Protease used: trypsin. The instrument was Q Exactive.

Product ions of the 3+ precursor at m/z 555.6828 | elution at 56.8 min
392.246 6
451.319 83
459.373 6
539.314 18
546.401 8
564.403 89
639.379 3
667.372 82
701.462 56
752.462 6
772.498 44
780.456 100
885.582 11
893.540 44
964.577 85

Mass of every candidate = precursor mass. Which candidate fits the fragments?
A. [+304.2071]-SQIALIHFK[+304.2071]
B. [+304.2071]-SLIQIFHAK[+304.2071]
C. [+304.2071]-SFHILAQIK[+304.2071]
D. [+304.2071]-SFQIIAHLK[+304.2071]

[+304.2071]-SFQIIAHLK[+304.2071], listed as D.

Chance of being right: 0.99
Labelled peaks:
780.456	b4
564.403	y2
964.577	b6
451.319	y1
667.372	b3
701.462	y3
772.498	y4
893.540	b5
539.314	b2
885.582	y5
752.462	a4
392.246	b1
639.379	a3